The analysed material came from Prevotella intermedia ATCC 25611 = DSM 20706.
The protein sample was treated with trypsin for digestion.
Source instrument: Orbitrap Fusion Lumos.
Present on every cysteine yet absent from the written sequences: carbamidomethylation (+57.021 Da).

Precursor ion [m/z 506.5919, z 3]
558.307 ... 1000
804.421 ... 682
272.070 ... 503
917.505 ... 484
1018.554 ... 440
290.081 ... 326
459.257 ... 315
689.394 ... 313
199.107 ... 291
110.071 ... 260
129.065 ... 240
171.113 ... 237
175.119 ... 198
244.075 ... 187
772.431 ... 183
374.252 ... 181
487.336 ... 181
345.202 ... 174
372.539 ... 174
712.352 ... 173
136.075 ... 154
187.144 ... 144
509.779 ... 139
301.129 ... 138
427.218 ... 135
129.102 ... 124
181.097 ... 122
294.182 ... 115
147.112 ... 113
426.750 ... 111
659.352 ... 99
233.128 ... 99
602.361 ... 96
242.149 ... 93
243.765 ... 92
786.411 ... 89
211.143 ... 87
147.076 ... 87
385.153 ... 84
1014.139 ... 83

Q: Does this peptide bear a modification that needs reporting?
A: No reportable modification.

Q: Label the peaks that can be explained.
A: 558.307 [y10(2+)]; 804.421 [y7]; 272.070 [b2-H2O]; 917.505 [y8]; 1018.554 [y9]; 290.081 [b2]; 459.257 [y8(2+)]; 689.394 [y6]; 199.107 [int. PT]; 171.113 [int. PT-CO]; 175.119 [y1]; 374.252 [y3]; 487.336 [y4]; 345.202 [y6(2+)]; 372.539 [y10(3+)]; 509.779 [y9(2+)]; 427.218 [int. PTID]; 181.097 [int. PT-H2O]; 602.361 [y5]; 786.411 [y7-H2O]; 211.143 [int. LP]; 385.153 [b3-H2O]

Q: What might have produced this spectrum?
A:
1. ECLPTIDSDIAKR (very strong, 99%)